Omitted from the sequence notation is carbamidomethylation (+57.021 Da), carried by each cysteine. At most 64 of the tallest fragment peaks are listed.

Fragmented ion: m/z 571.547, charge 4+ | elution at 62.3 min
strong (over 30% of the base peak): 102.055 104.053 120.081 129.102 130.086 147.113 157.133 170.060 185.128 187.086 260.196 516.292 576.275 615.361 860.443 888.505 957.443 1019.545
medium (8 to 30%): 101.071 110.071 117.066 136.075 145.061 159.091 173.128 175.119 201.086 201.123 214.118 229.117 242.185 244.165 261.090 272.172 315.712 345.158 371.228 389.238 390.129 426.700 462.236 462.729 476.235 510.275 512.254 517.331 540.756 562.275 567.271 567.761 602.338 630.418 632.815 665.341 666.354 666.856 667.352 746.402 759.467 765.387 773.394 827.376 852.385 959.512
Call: SGNQHKAEVEAIMEQ(deam)LKELK (confidence 99%)
Calculated monoisotopic mass: 2282.1576 Da
Matched intensity: 51%
Bonds covered: 13 of 19
Source protein: Outer dense fiber protein 2 (ODF2, Q5BJF6)
Position in protein: 373-392
Order not fixed by the main ion series: S1-G2, N3-E8
Annotated peaks:
ion	m/z
imm. Q	101.071
imm. E	102.055
imm. M	104.053
imm. H	110.071
a2	117.066
y1-H2O	129.102
y1-NH3	130.086
b2	145.061
y1	147.113
y2-H2O	242.185
y2	260.196
y5^2+	315.712
y3-H2O	371.228
y3	389.238
int(MEQ(deam))	390.129
b8^2+	426.700
b9^2+	476.235
y8^2+	510.275
y4	517.331
b10^2+	540.756
b11-H2O^2+	567.271
b11-NH3^2+	567.761
b11^2+	576.275
y10^2+	602.338
y5	630.418
b12^2+	632.815
y11^2+	666.856
y11^2+ isotope	667.352
y6	759.467
b15^2+	827.376
b8	852.385
y7	888.505
y8	1019.545

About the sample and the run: Organism(s): Homo sapiens. Recorded for this sample: material: ejaculated spermatozoa. Digestion protease: trypsin. Ion dissociation was performed by HCD.